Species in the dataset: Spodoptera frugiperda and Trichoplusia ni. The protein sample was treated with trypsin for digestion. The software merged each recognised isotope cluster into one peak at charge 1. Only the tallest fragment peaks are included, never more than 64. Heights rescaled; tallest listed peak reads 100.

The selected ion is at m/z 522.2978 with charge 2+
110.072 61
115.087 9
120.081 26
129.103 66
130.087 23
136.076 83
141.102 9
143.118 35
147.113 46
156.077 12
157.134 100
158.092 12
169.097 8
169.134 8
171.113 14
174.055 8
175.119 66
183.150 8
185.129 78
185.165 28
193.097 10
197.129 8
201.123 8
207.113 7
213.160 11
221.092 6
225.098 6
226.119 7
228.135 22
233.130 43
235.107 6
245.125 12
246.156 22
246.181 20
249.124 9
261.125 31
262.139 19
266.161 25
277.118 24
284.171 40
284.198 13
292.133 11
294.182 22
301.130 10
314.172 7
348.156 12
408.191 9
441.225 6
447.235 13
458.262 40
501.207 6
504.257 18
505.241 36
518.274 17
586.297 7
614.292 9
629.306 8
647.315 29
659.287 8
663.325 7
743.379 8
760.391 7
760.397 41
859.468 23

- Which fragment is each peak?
  a2 (157.13); Y immonium (136.08); b2 (185.13); y1-H2O (129.10); H immonium (110.07); y1 (147.11); y6 (760.40); y2 (284.17); y5 (647.32); int(LV-CO) (185.17); y2-H2O (266.16); y7 (859.47); y1-NH3 (130.09); y4 (518.27); y3 (447.24); b3 (284.20); int(LV) (213.16); int(YH) (301.13); y5-H2O (629.31); y6-NH3 (743.38); int(LEA) (314.17); int(AY-CO) (207.11); int(EAYH) (501.21); int(AY) (235.11)

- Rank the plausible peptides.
  ALVLEAYHK [almost certain, 99%]

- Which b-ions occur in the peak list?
  b2 and b3.

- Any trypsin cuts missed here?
  Missed cleavages: none.